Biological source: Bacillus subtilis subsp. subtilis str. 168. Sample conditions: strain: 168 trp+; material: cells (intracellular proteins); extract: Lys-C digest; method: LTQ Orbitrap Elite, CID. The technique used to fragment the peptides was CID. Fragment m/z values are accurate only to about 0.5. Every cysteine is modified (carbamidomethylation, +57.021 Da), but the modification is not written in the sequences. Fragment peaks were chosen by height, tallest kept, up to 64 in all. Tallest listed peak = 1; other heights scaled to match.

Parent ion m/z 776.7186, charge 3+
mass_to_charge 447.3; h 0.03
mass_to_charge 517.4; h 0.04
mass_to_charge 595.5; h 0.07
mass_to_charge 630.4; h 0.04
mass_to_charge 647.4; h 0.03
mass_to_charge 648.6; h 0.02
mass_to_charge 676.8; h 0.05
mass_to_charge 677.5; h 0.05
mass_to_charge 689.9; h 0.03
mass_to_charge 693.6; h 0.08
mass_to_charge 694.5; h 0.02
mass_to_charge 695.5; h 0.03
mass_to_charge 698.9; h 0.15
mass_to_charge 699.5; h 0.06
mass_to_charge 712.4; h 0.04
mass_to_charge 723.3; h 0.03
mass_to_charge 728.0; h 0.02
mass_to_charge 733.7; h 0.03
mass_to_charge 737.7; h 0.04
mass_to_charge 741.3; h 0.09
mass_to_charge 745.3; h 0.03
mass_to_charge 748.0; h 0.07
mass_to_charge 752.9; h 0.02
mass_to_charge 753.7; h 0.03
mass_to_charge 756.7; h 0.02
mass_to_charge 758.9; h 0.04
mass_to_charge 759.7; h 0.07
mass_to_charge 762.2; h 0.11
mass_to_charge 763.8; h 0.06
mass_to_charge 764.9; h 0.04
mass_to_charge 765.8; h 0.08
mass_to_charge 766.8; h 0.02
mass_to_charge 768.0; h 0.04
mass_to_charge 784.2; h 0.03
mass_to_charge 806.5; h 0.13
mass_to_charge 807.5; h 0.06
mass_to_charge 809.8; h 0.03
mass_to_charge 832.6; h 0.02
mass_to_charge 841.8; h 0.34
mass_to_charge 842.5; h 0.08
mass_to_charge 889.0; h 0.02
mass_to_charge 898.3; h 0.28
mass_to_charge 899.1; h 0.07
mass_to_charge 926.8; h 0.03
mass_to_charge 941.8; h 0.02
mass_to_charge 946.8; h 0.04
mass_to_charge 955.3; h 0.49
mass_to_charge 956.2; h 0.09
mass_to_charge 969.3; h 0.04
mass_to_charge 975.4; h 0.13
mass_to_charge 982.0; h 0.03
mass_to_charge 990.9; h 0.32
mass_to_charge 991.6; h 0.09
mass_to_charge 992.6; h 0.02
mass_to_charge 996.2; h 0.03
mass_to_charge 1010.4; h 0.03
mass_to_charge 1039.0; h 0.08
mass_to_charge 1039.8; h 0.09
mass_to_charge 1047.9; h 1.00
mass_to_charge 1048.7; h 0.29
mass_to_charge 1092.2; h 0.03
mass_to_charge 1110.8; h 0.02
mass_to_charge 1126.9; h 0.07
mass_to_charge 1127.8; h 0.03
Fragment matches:
447.3 → y_3
595.5 → y_9 2+
647.4 → b_6
698.9 → y_17 3+
733.7 → y_11 2+
762.2 → b_13 2+
784.2 → y_12 2+
806.5 → y_6
807.5 → y_6 isotope
841.8 → y_13 2+
898.3 → y_14 2+
955.3 → y_15 2+
990.9 → y_16 2+
1047.9 → y_17 2+
Best match: SFNANLDTLYRQVIMDHYK [99%]
Modified residues: none | Formula: C104H158N28O31S | Theoretical neutral mass: 2327.1369 Da | Precursor mass error: -1.2 ppm | Backbone bonds with an ion: 10 of 18 | Species: Bacillus subtilis | Neutral mass: 2327.134 Da | Order taken from the database: S1-F2, L9-Y10, R11-V13, I14-D16, H17-K19